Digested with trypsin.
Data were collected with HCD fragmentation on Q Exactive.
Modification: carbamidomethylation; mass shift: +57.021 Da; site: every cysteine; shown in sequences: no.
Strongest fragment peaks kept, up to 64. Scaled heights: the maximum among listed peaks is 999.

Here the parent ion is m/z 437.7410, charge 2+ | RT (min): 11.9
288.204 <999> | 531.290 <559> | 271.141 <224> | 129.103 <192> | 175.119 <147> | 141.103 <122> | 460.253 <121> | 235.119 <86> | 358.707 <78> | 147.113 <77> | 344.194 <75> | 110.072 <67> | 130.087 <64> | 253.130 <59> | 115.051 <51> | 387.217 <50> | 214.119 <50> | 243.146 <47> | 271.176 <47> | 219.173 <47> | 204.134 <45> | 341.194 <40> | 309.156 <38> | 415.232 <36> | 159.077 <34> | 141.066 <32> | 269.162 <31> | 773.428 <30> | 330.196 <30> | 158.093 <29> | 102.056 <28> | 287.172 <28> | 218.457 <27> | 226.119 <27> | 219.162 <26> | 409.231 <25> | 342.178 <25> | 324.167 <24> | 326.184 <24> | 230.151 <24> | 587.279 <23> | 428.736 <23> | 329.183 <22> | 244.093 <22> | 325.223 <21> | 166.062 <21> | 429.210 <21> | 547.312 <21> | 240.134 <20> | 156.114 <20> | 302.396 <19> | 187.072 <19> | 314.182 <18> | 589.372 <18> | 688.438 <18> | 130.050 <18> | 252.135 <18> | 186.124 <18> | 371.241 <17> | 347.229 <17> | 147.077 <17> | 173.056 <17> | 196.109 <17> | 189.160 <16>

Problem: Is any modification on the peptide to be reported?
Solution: Yes, it carries a diglycine remnant of ubiquitin on K2.

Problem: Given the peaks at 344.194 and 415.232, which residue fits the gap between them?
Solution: Peak-to-peak difference 71.038; matches alanine (A), residue mass 71.037.

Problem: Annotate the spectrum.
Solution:
175.12: y1 +R
288.20: y2 +L
460.25: y4 +GD
531.29: y5 +A
773.43: y6 +K[+114.0429]
387.22: y6^2
344.19: b2 +TK[+114.0429]
415.23: b3 +A
587.28: b5 +GD
158.09: y1-NH3
271.18: y2-NH3
326.18: b2-H2O
428.74: p-H2O^2
173.06: GD internal
244.09: AGD internal
314.18: K[+114.0429]A internal

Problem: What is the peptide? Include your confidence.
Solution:
#1 TK[+114.0429]AGDLR | confident, 99%

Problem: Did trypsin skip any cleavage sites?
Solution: No.